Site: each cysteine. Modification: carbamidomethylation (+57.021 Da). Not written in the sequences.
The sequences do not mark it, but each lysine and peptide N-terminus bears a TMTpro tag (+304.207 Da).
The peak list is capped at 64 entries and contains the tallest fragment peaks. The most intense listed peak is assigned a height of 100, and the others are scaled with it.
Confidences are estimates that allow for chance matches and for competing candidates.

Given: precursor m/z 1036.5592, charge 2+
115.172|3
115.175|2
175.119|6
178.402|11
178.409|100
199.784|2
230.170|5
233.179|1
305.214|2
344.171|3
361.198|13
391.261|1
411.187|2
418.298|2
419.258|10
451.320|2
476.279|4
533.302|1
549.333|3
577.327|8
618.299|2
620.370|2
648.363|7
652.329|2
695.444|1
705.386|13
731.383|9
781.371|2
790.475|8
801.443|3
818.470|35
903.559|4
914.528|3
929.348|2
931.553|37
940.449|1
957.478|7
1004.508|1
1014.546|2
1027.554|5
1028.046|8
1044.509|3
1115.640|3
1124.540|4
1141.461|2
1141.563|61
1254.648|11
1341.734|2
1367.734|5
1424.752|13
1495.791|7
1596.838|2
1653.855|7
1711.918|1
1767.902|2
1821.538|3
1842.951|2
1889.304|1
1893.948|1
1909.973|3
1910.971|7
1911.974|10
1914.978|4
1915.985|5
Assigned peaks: 175.119 (y1 +R), 361.198 (y2 +W), 618.299 (y4 +QE), 731.383 (y5 +L), 957.478 (y7 +PE), 1044.509 (y8 +S), 1141.563 (y9 +P), 1254.648 (y10 +I), 1367.734 (y11 +L), 1424.752 (y12 +G), 1495.791 (y13 +A), 1596.838 (y14 +T), 1653.855 (y15 +G), 419.258 (b1 +N), 476.279 (b2 +G), 577.327 (b3 +T), 648.363 (b4 +A), 705.386 (b5 +G), 818.470 (b6 +L), 931.553 (b7 +I), 1115.640 (b9 +PS), 1341.734 (b11 +PE), 1711.918 (b14 +LQE), 344.171 (y2-NH3), 940.449 (y7-NH3), 1124.540 (y9-NH3), 801.443 (b6-NH3), 914.528 (b7-NH3), 391.261 (a1), 549.333 (a3), 620.370 (a4), 790.475 (a6), 903.559 (a7), 1027.554 (parent-H2O^2+), 1028.046 (parent-NH3^2+), 411.187 (int(PSPE)), 652.329 (int(PSPELQ)), 305.214 (intact tag)
Likeliest peptide: NGTAGLIPSPELQEWR
Probability: 99%
Mods: only the fixed ones
Monoisotopic mass: 2071.1023 Da
Mass error: +0.7 ppm
Bond coverage: 13 of 15
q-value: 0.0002
Protein match: Peripheral plasma membrane protein CASK (CASK, O14936)
Species: Homo sapiens
Neutral mass: 2071.104 Da
Stretches of unproven order: P10-E11, Q13-E14

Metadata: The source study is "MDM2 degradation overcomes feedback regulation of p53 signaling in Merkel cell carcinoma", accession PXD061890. The sample material stems from Homo sapiens. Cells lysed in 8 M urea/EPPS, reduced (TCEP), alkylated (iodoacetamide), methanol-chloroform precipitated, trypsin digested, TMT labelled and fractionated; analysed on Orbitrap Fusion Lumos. The protein sample was treated with trypsin for digestion. The mass spectrometer used was Orbitrap Fusion Lumos, with HCD as the fragmentation method.